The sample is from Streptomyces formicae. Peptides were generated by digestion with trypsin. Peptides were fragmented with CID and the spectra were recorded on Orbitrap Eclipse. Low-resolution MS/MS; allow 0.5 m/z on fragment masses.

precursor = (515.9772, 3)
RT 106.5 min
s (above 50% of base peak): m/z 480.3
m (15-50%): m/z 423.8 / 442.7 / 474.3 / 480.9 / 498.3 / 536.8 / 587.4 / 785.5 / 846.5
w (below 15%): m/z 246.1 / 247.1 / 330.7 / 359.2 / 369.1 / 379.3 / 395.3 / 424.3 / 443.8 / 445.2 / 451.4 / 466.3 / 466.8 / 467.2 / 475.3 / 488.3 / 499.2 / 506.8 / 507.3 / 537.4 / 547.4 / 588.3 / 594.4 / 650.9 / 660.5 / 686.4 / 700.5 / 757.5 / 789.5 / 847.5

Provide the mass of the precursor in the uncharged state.
1544.910 Da [(m/z − 1.00728) × 3].

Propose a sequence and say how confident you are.
(tmtpro)-EILEGILDLAR
P(correct): 99%

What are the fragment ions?
246.1 y2, 359.2 y3, 474.3 y4, 587.4 y5, 700.5 y6, 757.5 y7, 379.3 y7++, 547.4 b2, 660.5 b3, 330.7 b3++, 789.5 b4, 395.3 b4++, 846.5 b5, 423.8 b5++, 480.3 b6++, 536.8 b7++, 594.4 b8++, 650.9 b9++, 686.4 b10++, 475.3 y4 iso1, 588.3 y5 iso1, 847.5 b5 iso1

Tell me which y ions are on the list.
y2, y3, y4, y5, y6 and y7.

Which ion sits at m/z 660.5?
The ion observed at m/z 660.5 is b3. It represents the first 3 residues (EIL), charge 1+.

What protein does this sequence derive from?
alanine transaminase (KY5_6595c, A0A291QJJ0), residues 187 to 197.